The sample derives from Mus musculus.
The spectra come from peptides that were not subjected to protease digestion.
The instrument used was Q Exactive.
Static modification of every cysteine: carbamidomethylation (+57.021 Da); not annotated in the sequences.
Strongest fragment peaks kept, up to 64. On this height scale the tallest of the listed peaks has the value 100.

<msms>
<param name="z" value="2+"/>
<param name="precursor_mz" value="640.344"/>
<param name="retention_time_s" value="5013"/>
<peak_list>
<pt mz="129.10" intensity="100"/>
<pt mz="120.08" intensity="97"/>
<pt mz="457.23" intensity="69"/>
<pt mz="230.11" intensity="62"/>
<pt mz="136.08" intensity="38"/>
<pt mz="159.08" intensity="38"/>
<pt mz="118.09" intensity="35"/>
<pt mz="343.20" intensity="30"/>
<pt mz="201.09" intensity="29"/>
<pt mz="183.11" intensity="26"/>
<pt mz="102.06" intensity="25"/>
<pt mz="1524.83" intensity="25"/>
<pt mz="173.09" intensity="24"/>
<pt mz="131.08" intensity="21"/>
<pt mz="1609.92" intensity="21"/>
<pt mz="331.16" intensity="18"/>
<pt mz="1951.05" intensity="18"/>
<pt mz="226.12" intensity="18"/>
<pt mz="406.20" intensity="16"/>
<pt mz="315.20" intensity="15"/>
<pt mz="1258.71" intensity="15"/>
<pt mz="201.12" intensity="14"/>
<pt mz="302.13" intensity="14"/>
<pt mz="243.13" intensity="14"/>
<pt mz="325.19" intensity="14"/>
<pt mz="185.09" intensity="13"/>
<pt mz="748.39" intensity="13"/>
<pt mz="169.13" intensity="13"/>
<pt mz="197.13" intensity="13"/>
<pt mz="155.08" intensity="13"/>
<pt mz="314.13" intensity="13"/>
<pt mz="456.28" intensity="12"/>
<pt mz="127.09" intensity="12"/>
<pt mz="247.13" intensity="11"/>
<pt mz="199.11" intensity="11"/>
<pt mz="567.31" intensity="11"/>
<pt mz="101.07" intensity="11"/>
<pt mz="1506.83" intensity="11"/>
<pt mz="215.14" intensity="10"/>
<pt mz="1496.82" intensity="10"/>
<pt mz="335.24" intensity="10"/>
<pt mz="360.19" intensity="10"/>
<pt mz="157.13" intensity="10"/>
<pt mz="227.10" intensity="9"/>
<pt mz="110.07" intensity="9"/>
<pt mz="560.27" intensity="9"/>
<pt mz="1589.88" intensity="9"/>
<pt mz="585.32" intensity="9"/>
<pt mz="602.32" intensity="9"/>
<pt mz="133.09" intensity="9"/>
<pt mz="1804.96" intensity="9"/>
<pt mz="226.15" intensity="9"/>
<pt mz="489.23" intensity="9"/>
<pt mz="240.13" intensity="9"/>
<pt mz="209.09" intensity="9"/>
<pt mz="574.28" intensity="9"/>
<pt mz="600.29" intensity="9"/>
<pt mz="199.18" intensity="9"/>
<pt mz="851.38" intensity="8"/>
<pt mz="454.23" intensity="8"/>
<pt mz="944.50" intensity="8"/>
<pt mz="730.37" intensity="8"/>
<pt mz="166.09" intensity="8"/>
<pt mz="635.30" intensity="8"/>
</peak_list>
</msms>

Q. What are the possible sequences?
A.
  SAAILEYLTAEV | high, 99%

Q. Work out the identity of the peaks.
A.
102.06	imm E
118.09	y1
131.08	a2
136.08	imm Y
159.08	b2
230.11	b3
247.13	y2
302.13	internal TAE
315.20	a4
325.19	b4-18
343.20	b4
406.20	internal LEY
456.28	b5
567.31	b6-18
585.32	b6
730.37	b7-18
748.39	b7
944.50	b9-18

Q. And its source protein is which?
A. Histone H2A.Z (H2az1, P0C0S6), residues 55 to 66 (other genes whose proteins hold it: 1).